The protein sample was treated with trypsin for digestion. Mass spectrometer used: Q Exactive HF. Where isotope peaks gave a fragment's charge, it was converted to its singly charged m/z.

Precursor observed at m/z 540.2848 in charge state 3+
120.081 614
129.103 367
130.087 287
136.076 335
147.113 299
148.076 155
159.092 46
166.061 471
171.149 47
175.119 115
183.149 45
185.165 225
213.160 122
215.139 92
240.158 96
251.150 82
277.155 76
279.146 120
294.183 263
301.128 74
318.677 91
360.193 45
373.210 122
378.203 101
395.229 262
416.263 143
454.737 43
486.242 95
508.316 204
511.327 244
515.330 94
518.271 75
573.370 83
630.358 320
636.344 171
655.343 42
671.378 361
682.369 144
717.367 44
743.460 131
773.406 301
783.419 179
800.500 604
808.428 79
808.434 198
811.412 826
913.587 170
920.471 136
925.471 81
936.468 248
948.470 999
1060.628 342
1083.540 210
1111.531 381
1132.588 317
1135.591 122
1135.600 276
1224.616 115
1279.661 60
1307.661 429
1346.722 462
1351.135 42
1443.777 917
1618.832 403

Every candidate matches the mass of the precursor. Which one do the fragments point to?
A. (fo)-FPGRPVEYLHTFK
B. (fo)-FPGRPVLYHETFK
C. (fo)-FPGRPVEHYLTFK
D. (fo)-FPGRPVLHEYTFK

Result: C, (fo)-FPGRPVEHYLTFK.

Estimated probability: 0.90
Ions assigned:
m/z 120.08: immonium F
m/z 129.10: y1-H2O
m/z 130.09: y1-NH3
m/z 136.08: immonium Y
m/z 147.11: y1
m/z 148.08: a1
m/z 215.14: LT internal
m/z 277.16: y2-NH3
m/z 294.18: y2
m/z 301.13: HY internal
m/z 378.20: y3-NH3
m/z 395.23: y3
m/z 486.24: b4
m/z 508.32: y4
m/z 636.34: y10-H2O²⁺
m/z 671.38: y5
m/z 682.37: b6
m/z 783.42: a7
m/z 808.43: y6
m/z 811.41: b7
m/z 920.47: a8
m/z 948.47: b8
m/z 1083.54: a9
m/z 1111.53: b9
m/z 1224.62: b10
m/z 1307.66: b11-H2O
m/z 1346.72: y11
m/z 1443.78: y12
m/z 1618.83: precursor